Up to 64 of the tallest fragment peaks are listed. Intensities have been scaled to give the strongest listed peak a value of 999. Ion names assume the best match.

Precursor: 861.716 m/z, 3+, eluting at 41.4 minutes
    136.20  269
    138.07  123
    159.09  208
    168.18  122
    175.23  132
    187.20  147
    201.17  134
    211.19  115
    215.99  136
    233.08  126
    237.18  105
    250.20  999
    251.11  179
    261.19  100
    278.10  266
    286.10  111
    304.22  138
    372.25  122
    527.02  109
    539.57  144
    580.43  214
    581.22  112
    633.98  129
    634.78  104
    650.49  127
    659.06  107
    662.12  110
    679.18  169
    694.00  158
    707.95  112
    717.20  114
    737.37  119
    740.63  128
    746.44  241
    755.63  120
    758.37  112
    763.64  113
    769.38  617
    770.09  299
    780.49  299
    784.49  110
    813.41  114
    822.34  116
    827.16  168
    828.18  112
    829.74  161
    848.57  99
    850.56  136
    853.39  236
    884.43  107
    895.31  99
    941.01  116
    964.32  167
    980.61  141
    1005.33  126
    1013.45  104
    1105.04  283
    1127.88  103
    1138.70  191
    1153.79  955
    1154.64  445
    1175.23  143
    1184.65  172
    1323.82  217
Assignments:
y1 +R 175.23
y2 +E 304.22
y8 964.32
y10 +GY 1184.65
y17²⁺ 1005.33
y19²⁺ +SL 1105.04
y20²⁺ +P 1153.79
y20³⁺ 769.38
b2 +NY 278.10
y2-H2O 286.10
a2 250.20
immonium Y 136.20
Ranking:
1. NYPSLELDKMAHGYGEESEEER [fairly confident, 90%]
Modified residues: none | Monoisotopic mass: 2582.1231 Da | Share of listed intensity explained: 36% | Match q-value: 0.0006 | Protein: Secretogranin-1 (CHGB, P05060) | Protein's organism: Homo sapiens | Precursor neutral mass: 2582.126 Da

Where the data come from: Taxon: Homo sapiens. Sample conditions: material: cerebrospinal fluid; time: first demyelinating attack. The peptides result from digestion with trypsin. Data acquired on Orbitrap Fusion. Fragments were measured at unit resolution, so match them within 0.5 m/z.